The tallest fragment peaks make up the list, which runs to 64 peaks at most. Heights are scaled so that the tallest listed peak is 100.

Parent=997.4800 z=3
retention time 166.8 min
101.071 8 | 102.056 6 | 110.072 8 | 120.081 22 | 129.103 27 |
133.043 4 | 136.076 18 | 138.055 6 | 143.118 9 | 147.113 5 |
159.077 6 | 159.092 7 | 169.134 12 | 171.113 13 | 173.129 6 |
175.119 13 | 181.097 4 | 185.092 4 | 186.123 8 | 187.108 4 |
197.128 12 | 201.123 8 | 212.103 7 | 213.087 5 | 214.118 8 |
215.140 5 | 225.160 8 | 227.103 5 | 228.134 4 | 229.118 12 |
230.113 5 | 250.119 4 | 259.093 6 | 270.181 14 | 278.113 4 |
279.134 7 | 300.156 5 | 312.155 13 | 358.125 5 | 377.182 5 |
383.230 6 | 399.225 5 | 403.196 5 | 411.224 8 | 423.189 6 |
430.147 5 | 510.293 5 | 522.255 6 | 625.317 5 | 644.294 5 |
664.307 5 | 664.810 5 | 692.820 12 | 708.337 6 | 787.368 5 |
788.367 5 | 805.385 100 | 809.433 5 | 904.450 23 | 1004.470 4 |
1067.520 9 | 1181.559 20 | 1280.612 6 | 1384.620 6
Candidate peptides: {"GLVEPVDVVDNADGTQTVNYVPSREGPY": "90%"}
Mods: none | Formula: C130H200N34O47 | Calculated monoisotopic mass: 2989.4305 Da | Source protein: Filamin-A (FLNA, P21333) | Observed mass: 2989.418 Da
Matched peaks:
101.071 8 <imm. Q> | 102.056 6 <imm. E> | 110.072 8 <unassigned> | 120.081 22 <unassigned> | 129.103 27 <unassigned> |
133.043 4 <unassigned> | 136.076 18 <imm. Y> | 138.055 6 <unassigned> | 143.118 9 <a2> | 147.113 5 <unassigned> |
159.077 6 <int GT> | 159.092 7 <unassigned> | 169.134 12 <int PV-CO> | 171.113 13 <b2> | 173.129 6 <int TV-CO> |
175.119 13 <unassigned> | 181.097 4 <unassigned> | 185.092 4 <int PS> | 186.123 8 <int VN-CO> | 187.108 4 <unassigned> |
197.128 12 <int PV> | 201.123 8 <int TV> | 212.103 7 <int TQ-H2O> | 213.087 5 <unassigned> | 214.118 8 <int VN> |
215.140 5 <unassigned> | 225.160 8 <unassigned> | 227.103 5 <int EP> | 228.134 4 <unassigned> | 229.118 12 <int VE> |
230.113 5 <int TQ> | 250.119 4 <int NY-CO> | 259.093 6 <unassigned> | 270.181 14 <b3> | 278.113 4 <int NY> |
279.134 7 <y2> | 300.156 5 <unassigned> | 312.155 13 <int PVD> | 358.125 5 <unassigned> | 377.182 5 <int VNY> |
383.230 6 <unassigned> | 399.225 5 <b4> | 403.196 5 <y7++> | 411.224 8 <int PVDV> | 423.189 6 <unassigned> |
430.147 5 <unassigned> | 510.293 5 <int PVDVV> | 522.255 6 <unassigned> | 625.317 5 <int PVDVVD> | 644.294 5 <unassigned> |
664.307 5 <unassigned> | 664.810 5 <unassigned> | 692.820 12 <unassigned> | 708.337 6 <y6> | 787.368 5 <y7-H2O> |
788.367 5 <unassigned> | 805.385 100 <y7> | 809.433 5 <unassigned> | 904.450 23 <y8> | 1004.470 4 <unassigned> |
1067.520 9 <y9> | 1181.559 20 <y10> | 1280.612 6 <unassigned> | 1384.620 6 <unassigned>

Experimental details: The sample originates from Homo sapiens. Experimental condition: material: peripheral blood mononuclear cells; treatment: inflammatory stimulation; extract: cytoplasmic protein fraction; method: Q Exactive, shotgun LC-MS/MS. Which fragmentation method? HCD.